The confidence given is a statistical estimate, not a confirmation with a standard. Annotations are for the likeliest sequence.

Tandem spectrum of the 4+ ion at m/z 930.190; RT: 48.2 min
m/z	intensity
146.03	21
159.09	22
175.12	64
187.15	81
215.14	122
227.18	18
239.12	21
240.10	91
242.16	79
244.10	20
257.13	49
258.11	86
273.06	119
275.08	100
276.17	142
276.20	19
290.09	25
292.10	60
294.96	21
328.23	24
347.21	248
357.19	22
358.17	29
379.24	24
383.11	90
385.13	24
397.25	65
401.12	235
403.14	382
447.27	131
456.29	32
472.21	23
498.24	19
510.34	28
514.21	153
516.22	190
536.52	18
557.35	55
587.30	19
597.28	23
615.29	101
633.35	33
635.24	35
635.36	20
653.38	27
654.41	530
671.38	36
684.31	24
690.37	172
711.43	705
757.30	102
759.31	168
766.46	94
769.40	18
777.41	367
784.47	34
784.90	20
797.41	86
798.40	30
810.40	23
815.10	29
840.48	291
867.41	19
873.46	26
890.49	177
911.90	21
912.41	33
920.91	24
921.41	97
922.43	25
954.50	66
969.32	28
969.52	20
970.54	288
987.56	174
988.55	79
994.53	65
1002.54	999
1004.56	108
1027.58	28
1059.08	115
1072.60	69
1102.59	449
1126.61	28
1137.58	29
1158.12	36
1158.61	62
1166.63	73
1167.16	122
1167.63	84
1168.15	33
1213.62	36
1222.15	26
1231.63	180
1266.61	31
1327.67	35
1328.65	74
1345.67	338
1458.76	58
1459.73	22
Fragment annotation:
W immonium	159.09
y14-H2O(2+)	784.90
y9-H2O	969.52
Possible peptides:
- (ac)-TNPLNKELDWASINGFC(cam)EQLNEDFEGPPLATR, probability 60%

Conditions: Source organism: Homo sapiens. Dissociation method: HCD.